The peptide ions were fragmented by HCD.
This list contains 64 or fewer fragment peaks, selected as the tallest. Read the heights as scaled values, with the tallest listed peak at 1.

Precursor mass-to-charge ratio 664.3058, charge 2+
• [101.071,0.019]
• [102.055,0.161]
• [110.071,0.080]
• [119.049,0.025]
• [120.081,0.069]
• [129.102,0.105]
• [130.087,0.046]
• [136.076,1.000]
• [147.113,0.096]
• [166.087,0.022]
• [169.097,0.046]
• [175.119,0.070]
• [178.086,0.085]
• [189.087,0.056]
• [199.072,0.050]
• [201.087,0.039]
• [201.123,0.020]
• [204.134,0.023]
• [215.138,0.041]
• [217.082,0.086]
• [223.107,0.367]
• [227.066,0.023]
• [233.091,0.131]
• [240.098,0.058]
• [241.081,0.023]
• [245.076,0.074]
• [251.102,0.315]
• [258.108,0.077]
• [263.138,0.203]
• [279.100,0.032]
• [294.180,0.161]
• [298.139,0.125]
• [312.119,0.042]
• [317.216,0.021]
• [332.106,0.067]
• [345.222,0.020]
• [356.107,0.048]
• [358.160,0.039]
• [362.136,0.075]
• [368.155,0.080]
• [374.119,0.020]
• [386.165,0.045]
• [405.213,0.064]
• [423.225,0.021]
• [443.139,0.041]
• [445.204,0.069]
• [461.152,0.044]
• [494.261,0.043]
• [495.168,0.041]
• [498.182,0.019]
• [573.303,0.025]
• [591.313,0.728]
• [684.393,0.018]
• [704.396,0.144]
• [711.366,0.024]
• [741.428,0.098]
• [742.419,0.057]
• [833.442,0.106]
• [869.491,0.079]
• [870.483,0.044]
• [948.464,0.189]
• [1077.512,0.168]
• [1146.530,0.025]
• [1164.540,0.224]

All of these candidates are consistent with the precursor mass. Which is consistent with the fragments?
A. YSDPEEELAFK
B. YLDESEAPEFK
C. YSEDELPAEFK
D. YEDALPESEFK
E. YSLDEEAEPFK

C. Matched b and y ions stand at 5 for A, 5 for B, 12 for C, 4 for D and 6 for E.

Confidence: 0.99
Fragment assignments:
m/z 136.076: immonium Y
m/z 591.313: y5
m/z 223.107: a2
m/z 251.102: b2
m/z 1164.540: y10
m/z 948.464: y8
m/z 1077.512: y9
m/z 102.055: immonium E
m/z 294.180: y2
m/z 704.396: y6
m/z 233.091: b2-H2O
m/z 298.139: int(PAE)
m/z 833.442: y7
m/z 129.102: y1-H2O
m/z 147.113: y1
m/z 217.082: int(SE)
m/z 362.136: b3-H2O
m/z 245.076: int(ED)
m/z 445.204: int(PAEF)
m/z 120.081: immonium F
m/z 332.106: int(SED)
m/z 405.213: y3-H2O
m/z 189.087: int(SE-CO)
m/z 199.072: int(SE-H2O)
m/z 356.107: int(EDE-H2O)
m/z 130.087: y1-NH3
m/z 169.097: int(PA)
m/z 461.152: int(SEDE)
m/z 494.261: y4
m/z 495.168: b4
m/z 358.160: int(DEL)
m/z 201.087: int(AE)
m/z 573.303: y5-H2O
m/z 1146.530: y10-H2O
m/z 227.066: int(ED-H2O)
m/z 423.225: y3
m/z 374.119: int(EDE)